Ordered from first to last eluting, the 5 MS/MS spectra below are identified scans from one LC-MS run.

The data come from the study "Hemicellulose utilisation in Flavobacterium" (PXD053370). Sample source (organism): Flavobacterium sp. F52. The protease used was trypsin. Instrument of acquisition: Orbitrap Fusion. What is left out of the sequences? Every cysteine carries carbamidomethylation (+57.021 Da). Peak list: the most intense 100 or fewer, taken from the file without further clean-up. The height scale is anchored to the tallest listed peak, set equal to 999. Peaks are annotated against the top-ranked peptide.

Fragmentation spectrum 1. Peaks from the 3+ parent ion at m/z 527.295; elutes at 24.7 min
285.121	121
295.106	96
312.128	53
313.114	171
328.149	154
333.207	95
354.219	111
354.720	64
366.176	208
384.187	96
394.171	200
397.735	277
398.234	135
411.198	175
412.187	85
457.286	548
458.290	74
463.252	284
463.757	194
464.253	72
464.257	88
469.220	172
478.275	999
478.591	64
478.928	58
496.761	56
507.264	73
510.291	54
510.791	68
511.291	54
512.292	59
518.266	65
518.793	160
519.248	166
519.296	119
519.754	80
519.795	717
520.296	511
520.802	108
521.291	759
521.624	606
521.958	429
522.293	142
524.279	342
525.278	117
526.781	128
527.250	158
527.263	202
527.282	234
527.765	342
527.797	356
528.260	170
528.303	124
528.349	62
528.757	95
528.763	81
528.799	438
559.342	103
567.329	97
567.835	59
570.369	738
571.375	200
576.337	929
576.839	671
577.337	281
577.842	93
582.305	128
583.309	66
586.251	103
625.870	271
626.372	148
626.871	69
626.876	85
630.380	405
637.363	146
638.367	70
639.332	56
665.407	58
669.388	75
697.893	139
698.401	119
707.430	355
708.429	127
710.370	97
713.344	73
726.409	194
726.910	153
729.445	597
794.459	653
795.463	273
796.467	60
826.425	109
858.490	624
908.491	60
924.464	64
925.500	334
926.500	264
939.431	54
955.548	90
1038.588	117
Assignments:
312.128,b4-18
313.114,b4-17
354.219,y6(2+)
354.720,y6(2+) iso1
397.735,y7(2+)
398.234,y7(2+) iso1
411.198,b5-18
412.187,b5-17
457.286,y4
458.290,y4 iso1
463.252,y8(2+)
463.757,y8(2+) iso1
464.257,y8(2+) iso2
469.220,internal-LMSH
510.791,y9-18(2+)
511.291,y9-18(2+) iso1
519.795,y9(2+)
520.296,y9(2+) iso1
520.802,y9(2+) iso2
521.291,parent-18(3+)
521.624,parent-18(3+) iso1
521.958,parent-18(3+) iso2
522.293,parent-18(3+) iso3
524.279,b6-18
525.278,b6-18 iso1
567.329,y10-18(2+)
567.835,y10-18(2+) iso1
570.369,y5
571.375,y5 iso1
576.337,y10(2+)
576.839,y10(2+) iso1
577.337,y10(2+) iso2
577.842,y10(2+) iso3
625.870,y11(2+)
626.372,y11(2+) iso1
626.871,y11(2+) iso2
626.876,y11(2+) iso2
637.363,b7-18
638.367,b7-18 iso1
669.388,y12(2+)
697.893,y13(2+)
698.401,y13(2+) iso1
707.430,y6
708.429,y6 iso1
726.409,y14(2+)
726.910,y14(2+) iso1
794.459,y7
795.463,y7 iso1
796.467,y7 iso2
925.500,y8
926.500,y8 iso1
1038.588,y9
Possible sequences:
#1 QGGSVILMSHLGRPK, probability 99%

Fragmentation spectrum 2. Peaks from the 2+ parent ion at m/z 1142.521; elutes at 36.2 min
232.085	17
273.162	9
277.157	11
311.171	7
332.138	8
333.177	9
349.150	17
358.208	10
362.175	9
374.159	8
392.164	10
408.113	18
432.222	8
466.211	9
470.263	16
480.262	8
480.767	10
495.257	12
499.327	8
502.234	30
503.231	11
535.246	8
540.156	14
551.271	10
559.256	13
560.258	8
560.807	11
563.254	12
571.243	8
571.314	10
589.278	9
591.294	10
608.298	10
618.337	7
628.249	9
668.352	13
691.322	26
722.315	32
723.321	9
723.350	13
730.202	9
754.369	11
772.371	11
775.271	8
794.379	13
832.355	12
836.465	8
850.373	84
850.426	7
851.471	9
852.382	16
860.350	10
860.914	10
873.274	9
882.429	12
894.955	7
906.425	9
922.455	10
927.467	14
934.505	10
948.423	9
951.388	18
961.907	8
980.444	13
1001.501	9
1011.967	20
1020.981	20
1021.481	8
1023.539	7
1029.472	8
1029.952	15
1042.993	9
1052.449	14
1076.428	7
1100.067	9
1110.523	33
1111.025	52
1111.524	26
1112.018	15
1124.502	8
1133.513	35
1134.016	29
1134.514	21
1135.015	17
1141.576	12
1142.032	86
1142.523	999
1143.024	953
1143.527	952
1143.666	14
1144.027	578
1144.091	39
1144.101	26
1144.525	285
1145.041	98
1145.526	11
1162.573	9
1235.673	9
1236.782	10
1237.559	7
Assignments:
349.150,internal-GYQ
432.222,y3
495.257,b6-64
502.234,b5
559.256,b6
560.258,b6 iso1
563.254,y4
691.322,y6
722.315,b7
723.321,b7 iso1
832.355,b8-18
850.373,b8
951.388,y8
1011.967,y19-17(2+)
1052.449,y9
1110.523,parent-64(2+)
1111.025,parent-64(2+) iso1
1111.524,parent-64(2+) iso2
1112.018,parent-64(2+) iso3
1133.513,parent-18(2+)
1134.016,parent-18(2+) iso1
1134.514,parent-18(2+) iso2
1135.015,parent-18(2+) iso3
1142.523,parent(2+)
1143.024,parent(2+) iso1
1143.527,parent(2+) iso2
1144.027,parent(2+) iso3
Possible sequences:
#1 M[Oxidation]PSAVGYQPTLATEMGAMQER, probability 90%

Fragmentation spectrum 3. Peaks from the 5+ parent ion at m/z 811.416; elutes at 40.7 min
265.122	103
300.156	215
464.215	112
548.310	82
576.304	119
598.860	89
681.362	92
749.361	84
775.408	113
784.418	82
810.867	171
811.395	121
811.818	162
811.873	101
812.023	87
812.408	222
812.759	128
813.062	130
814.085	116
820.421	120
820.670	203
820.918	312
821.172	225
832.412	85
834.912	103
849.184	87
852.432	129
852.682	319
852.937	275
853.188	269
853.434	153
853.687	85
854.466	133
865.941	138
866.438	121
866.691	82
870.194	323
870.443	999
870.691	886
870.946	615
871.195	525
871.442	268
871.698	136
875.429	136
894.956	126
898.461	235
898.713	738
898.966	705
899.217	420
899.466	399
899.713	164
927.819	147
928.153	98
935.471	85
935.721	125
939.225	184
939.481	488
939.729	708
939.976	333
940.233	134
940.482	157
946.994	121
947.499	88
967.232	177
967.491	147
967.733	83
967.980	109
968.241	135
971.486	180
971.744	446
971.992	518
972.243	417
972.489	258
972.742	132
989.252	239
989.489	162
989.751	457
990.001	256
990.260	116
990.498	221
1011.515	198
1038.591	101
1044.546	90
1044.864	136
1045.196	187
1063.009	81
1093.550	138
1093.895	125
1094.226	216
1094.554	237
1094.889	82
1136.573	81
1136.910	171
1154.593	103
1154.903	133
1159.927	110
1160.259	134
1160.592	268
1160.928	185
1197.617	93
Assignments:
300.156,b3
548.310,a5
576.304,b5
681.362,y13(2+)
813.062,b21(3+)
854.466,y8
946.994,y18(2+)
947.499,y18(2+) iso1
967.491,b26(3+)
1038.591,y10
1044.546,y29(3+)
1093.550,y30(3+)
1136.573,y11-17
1154.593,b20(2+)
1159.927,y32(3+)
1160.259,y32(3+) iso1
1160.592,y32(3+) iso2
1160.928,y32(3+) iso3
1197.617,y33(3+)
Possible sequences:
#1 VAEYIAKFTNHPFVTAENKFEALAAHDAIVETHGALK, probability 90%

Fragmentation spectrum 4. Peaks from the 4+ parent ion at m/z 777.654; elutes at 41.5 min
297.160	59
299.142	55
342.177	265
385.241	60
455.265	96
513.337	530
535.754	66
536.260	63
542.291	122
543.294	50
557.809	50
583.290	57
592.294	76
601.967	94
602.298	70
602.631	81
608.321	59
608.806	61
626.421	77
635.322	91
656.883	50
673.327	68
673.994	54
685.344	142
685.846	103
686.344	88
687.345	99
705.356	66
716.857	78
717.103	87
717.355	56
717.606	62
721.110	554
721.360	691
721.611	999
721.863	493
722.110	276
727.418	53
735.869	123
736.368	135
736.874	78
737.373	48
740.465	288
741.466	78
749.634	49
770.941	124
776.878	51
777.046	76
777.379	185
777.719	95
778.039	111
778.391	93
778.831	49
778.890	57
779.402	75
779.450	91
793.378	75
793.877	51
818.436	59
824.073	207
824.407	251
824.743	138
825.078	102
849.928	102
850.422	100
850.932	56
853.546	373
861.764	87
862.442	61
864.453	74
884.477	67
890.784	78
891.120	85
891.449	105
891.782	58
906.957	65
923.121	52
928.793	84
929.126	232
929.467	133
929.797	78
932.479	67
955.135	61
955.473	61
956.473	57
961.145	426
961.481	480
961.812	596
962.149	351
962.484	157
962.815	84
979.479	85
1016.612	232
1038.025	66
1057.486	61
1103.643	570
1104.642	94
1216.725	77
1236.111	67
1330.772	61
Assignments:
608.321,y10(2+)
685.344,y12(2+)
685.846,y12(2+) iso1
686.344,y12(2+) iso2
735.869,y13(2+)
736.368,y13(2+) iso1
736.874,y13(2+) iso2
737.373,y13(2+) iso3
793.378,y14(2+)
793.877,y14(2+) iso1
824.073,y21(3+)
824.407,y21(3+) iso1
824.743,y21(3+) iso2
825.078,y21(3+) iso3
849.928,y15(2+)
861.764,y22(3+)
864.453,y7
890.784,y23(3+)
891.120,y23(3+) iso1
891.449,y23(3+) iso2
891.782,y23(3+) iso3
979.479,y8
Possible sequences:
#1 VIPQSLPYHFNIIDTPGHVDFTVEVNR, probability 90%

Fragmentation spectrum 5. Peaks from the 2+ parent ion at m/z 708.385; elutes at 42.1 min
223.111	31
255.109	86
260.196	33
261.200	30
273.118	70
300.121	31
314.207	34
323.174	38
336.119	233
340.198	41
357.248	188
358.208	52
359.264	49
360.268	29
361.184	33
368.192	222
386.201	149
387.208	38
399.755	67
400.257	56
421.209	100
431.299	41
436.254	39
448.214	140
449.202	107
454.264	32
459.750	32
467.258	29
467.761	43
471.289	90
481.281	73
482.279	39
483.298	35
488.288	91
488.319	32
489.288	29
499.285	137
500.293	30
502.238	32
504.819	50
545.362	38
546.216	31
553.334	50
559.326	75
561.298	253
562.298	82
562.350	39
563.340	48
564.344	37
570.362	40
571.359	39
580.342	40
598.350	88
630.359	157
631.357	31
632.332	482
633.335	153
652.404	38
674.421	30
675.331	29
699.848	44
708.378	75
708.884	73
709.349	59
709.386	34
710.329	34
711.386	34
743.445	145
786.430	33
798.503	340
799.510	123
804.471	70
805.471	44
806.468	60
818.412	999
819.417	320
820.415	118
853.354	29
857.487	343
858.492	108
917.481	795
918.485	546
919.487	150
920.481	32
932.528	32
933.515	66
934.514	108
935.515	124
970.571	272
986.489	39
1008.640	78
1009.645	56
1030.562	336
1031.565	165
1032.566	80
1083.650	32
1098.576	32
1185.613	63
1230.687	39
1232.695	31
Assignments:
255.109,b3-18
273.118,b3
314.207,internal-SLI
358.208,a4
361.184,y3
368.192,b4-18
386.201,b4
387.208,b4 iso1
448.214,y4
471.289,a5
499.285,b5
561.298,y5
562.298,y5 iso1
570.362,a6
580.342,b6-18
598.350,b6
632.332,y6
633.335,y6 iso1
708.378,parent(2+)
708.884,parent(2+) iso1
709.386,parent(2+) iso2
818.412,y7
819.417,y7 iso1
820.415,y7 iso2
917.481,y8
918.485,y8 iso1
919.487,y8 iso2
1030.562,y9
1031.565,y9 iso1
1032.566,y9 iso2
1230.687,y11
Possible sequences:
#1 GQSLIVWAISEGR, probability 99%